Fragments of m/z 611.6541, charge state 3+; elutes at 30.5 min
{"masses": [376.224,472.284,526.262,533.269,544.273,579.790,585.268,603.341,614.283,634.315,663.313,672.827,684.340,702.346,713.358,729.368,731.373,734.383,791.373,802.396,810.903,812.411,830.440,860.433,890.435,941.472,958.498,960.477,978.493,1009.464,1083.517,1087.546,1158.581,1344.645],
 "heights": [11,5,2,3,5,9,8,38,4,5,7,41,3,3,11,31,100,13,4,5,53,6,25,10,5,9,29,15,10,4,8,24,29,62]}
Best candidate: IVYLGEAEQVPTRDDK 0.99
Theoretical neutral mass: 1831.9316 Da | Intensity explained: 78% | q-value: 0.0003 | Residues the ladder does not order: G5-E6, R13-K16
Peak labels: 376.224: b3, 533.269: y4, 544.273: y9++, 579.790: y10++, 585.268: internal PTRDD, 634.315: y5, 672.827: y12++, 713.358: y6-H2O, 729.368: y13++, 731.373: y6, 810.903: y14++, 830.440: y7, 860.433: y15++, 941.472: y8-NH3, 958.498: y8, 1087.546: y9, 1158.581: y10, 1344.645: y12

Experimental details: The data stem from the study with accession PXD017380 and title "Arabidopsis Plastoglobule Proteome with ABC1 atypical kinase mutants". Sample origin: Arabidopsis thaliana. Sample conditions: strain: Col-0; time: 2.5 weeks growth; medium: soil, 16 hour photoperiod. Digestion protease: trypsin. The spectra were recorded on Q Exactive.